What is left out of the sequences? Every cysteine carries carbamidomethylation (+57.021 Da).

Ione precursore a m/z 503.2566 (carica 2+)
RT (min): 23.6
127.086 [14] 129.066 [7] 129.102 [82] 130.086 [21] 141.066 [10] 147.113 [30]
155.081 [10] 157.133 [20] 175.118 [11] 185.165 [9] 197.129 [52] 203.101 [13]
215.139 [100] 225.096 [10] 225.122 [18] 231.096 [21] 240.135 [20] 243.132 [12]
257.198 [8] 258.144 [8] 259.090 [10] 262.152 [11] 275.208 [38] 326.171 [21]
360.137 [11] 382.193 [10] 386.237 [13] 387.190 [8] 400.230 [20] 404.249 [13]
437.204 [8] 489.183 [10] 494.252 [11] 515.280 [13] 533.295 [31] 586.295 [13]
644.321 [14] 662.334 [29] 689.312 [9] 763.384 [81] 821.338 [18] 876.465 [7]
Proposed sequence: ELTEEEKK (very strong)
Modifications: none
Theoretical neutral mass: 1004.5026 Da
Share of listed intensity explained: 72%
Bonds covered: 7 of 7
From protein: Titin (Ttn, A0A8I5ZUN3)
Residues: 1555-1562
Measured neutral mass: 1004.499 Da
Marked peaks:
ion	m/z
y1	147.113
y2	275.208
y3	404.249
y4	533.295
y5	662.334
y6	763.384
y6(2+)	382.193
y7	876.465
b2	243.132
y1-H2O	129.102
y1-NH3	130.086
y2-H2O	257.198
y3-H2O	386.237
y4-H2O	515.280
y4-H2O(2+)	258.144
y5-H2O	644.321
b2-H2O	225.122
b3-H2O	326.171
a2	215.139
parent-H2O(2+)	494.252
TE-CO internal	203.101
TE internal	231.096
EE internal	259.090
TEE internal	360.137
EEK internal	387.190
TEEE internal	489.183

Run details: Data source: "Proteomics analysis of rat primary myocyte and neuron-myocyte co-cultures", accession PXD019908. organism=Rattus norvegicus. The protein sample was treated with trypsin for digestion. Measured on Q Exactive.